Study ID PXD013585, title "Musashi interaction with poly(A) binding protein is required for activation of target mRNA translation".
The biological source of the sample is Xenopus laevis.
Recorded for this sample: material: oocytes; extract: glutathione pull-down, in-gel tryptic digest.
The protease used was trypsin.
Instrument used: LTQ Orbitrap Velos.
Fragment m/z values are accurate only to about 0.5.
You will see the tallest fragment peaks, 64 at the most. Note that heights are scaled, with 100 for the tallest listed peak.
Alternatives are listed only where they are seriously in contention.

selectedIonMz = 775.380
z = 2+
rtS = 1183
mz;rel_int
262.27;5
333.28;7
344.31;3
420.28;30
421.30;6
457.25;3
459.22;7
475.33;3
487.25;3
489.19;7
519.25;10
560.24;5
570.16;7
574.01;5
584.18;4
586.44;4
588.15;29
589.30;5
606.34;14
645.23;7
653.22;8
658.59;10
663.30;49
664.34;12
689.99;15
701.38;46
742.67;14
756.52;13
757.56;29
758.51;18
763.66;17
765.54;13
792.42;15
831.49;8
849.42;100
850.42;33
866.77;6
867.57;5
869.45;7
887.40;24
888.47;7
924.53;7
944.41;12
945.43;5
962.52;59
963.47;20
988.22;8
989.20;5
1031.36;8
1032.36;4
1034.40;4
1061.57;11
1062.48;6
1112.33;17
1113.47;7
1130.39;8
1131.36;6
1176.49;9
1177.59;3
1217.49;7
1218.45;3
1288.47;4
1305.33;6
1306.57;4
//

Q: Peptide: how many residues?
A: 15 residues.

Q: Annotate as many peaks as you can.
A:
- y9+, 849.42
- y10+, 962.52
- y7+, 663.30
- b6+, 701.38
- y9+ isotope, 850.42
- y4+, 420.28
- b5+, 588.15
- b8+, 887.40
- y10+ isotope, 963.47
- y8+, 792.42
- y6+, 606.34
- y7+ isotope, 664.34
- b9+, 944.41
- y11+, 1061.57
- y5+, 519.25
- y12+, 1176.49
- y13++, 653.22
- y9-H2O+, 831.49
- b10+, 1031.36
- y3+, 333.28
- b12+, 1217.49
- b4+, 489.19
- b8-H2O+, 869.45
- b8+ isotope, 888.47
- y11+ isotope, 1062.48
- y4+ isotope, 421.30
- y2+, 262.27
- a5+, 560.24
- b10+ isotope, 1032.36
- b12+ isotope, 1218.45
- y12+ isotope, 1177.59

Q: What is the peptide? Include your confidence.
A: MIEDVLGEGSVSASR, secure, 99%

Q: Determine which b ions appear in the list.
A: b4, b5, b6, b8, b9, b10 and b12.

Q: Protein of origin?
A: Eukaryotic translation initiation factor 4E nuclear import factor 1 S homeolog isoform X1 (eif4enif1.S, A0A8J1LRY4), residues 347 to 361; number of other genes with the same peptide: 3.

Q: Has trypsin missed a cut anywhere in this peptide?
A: There are none.